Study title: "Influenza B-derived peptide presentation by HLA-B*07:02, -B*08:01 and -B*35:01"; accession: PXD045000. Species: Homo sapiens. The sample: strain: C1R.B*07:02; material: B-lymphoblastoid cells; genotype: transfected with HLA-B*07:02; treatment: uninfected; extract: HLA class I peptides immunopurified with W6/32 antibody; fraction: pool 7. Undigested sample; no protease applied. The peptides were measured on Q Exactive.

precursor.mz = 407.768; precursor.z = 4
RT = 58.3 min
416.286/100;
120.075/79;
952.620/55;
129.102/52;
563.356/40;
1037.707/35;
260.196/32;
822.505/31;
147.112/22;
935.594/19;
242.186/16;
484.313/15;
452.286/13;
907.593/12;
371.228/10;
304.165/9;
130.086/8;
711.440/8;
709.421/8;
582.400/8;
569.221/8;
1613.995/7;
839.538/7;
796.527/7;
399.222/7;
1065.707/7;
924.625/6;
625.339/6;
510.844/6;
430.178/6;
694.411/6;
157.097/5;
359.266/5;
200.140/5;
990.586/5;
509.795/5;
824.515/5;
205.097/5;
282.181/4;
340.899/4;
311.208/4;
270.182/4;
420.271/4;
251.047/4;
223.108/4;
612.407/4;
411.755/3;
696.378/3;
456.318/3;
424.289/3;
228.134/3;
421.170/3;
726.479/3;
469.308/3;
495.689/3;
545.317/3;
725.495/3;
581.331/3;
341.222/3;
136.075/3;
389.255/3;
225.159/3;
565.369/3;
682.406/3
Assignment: LKEIKILNIFGVIK
Conf.: 85%
Lower-ranked matches: LKEIKINLIFGVIK (confidence 10%)
Two adjacent residues could be the other way round.
Monoisotopic mass: 1627.0436 Da | Precursor neutral mass: 1627.043 Da
Interpreted peaks (best match):
416.286/100 = y4;
120.075/79 = ?;
952.620/55 = b8;
129.102/52 = y1-H2O;
563.356/40 = y5;
1037.707/35 = a9;
260.196/32 = y2;
822.505/31 = ?;
147.112/22 = y1;
935.594/19 = b8-NH3;
242.186/16 = b2;
484.313/15 = b4;
452.286/13 = y8++;
907.593/12 = ?;
371.228/10 = b3;
304.165/9 = int FGV;
130.086/8 = y1-NH3;
711.440/8 = ?;
709.421/8 = ?;
582.400/8 = ?;
569.221/8 = ?;
1613.995/7 = ?;
839.538/7 = ?;
796.527/7 = ?;
399.222/7 = ?;
1065.707/7 = b9;
924.625/6 = a8;
625.339/6 = ?;
510.844/6 = ?;
430.178/6 = ?;
694.411/6 = ?;
157.097/5 = int GV;
359.266/5 = y3;
200.140/5 = int LN-CO;
990.586/5 = ?;
509.795/5 = ?;
824.515/5 = ?;
205.097/5 = int FG;
282.181/4 = y5++;
340.899/4 = ?;
311.208/4 = ?;
270.182/4 = int GVI;
420.271/4 = ?;
251.047/4 = ?;
223.108/4 = ?;
612.407/4 = b5;
411.755/3 = ?;
696.378/3 = ?;
456.318/3 = a4;
424.289/3 = ?;
228.134/3 = int LN;
421.170/3 = ?;
726.479/3 = ?;
469.308/3 = ?;
495.689/3 = ?;
545.317/3 = ?;
725.495/3 = b6;
581.331/3 = ?;
341.222/3 = ?;
136.075/3 = ?;
389.255/3 = ?;
225.159/3 = b2-NH3;
565.369/3 = ?;
682.406/3 = ?